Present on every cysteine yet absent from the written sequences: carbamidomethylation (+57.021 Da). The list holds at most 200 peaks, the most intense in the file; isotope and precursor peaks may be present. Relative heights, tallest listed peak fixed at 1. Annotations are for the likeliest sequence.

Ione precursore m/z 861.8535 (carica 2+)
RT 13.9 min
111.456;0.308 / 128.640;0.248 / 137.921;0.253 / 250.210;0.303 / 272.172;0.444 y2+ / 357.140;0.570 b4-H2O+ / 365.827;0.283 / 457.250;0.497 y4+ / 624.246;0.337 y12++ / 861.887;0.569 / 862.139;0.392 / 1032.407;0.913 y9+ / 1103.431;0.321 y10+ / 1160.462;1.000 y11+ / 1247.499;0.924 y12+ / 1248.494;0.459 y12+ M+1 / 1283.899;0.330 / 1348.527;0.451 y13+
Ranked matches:
* GDTTTSGASDEEDGQPR	strong, 90%
Formula: C65H103N21O34; Mass error: -3.0 ppm; Explained intensity: 69%; Cleavages seen: 7 of 16; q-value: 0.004; Protein: Serine incorporator 3 (SERINC3, Q13530); Location: 375-391; Observed mass: 1721.692 Da; Order not shown by the fragments: G1-T4, S9-D13, G14-Q15, P16-R17

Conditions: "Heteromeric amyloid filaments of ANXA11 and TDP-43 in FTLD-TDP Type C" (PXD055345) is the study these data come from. Species sampled: Homo sapiens. Conditions of this sample: material: prefrontal cortex, sarkosyl-insoluble filament extract; clinical group: FTLD-TDP type C; extract: sarkosyl-insoluble, chymotrypsin digest; fraction: 5. enzyme=chymotrypsin. The mass spectrometer used was Q Exactive Plus, with HCD as the fragmentation method.